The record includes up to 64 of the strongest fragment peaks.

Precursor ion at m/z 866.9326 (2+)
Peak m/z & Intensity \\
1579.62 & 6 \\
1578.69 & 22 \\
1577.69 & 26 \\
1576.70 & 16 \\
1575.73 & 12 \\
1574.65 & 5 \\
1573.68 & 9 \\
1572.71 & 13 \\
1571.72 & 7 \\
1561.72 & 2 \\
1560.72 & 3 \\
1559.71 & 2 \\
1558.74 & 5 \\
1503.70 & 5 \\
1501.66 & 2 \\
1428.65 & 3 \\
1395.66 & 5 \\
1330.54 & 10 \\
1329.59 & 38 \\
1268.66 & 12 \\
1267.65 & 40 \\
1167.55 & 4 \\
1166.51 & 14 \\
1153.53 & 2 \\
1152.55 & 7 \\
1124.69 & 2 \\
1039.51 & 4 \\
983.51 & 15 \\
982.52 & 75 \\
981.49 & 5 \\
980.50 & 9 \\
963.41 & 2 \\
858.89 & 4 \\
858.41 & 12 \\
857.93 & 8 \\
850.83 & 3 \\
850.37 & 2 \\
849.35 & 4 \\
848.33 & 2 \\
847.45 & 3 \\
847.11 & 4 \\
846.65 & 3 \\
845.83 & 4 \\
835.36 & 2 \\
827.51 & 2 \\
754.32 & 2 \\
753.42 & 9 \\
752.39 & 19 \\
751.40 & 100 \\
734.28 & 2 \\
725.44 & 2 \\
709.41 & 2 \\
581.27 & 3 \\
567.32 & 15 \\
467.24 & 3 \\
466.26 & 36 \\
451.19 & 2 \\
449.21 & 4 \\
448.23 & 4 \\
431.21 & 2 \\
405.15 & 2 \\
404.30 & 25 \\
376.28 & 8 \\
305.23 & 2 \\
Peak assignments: y3 (466.26) | y4 (581.27) | y6 (751.40) | y8 (980.50) | y9 (1166.51) | y10 (1329.59) | b1 (404.30) | b2 (567.32) | b3 (753.42) | b5 (982.52) | b6 (1039.51) | b7 (1152.55) | b8 (1267.65) | b9 (1395.66) | b10 (1558.74) | y3-H2O (448.23) | y6-NH3 (734.28) | y8-NH3 (963.41) | a3 (725.44) | prec-H2O^2 (857.93) | b1 isotope (405.15) | y3 isotope (467.24) | y6 isotope (752.39) | b3 isotope (754.32) | y8 isotope (981.49) | b5 isotope (983.51) | b7 isotope (1153.53) | y9 isotope (1167.55) | b8 isotope (1268.66) | y10 isotope (1330.54) | b10 isotope (1559.71)
Proposed peptide: [TMTpro]-VYWNDGLDQYR (99%)
PTMs: a TMTpro tag on the N-terminus
Elemental formula: C73[13C]7H114N18[15N]2O23
Calculated monoisotopic mass: 1731.8541 Da
Explained intensity: 71%
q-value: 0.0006
From protein: Bifunctional 3'-phosphoadenosine 5'-phosphosulfate synthase 1 (PAPSS1, O43252)
Position in protein: 387-397
Species: Homo sapiens
Residues the ladder does not order: N4-D5

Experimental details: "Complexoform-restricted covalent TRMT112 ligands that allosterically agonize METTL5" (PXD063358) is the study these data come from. Organism(s): Homo sapiens. Enzyme: trypsin. The fragmentation method was CID. Low-resolution MS/MS; allow 0.5 m/z on fragment masses.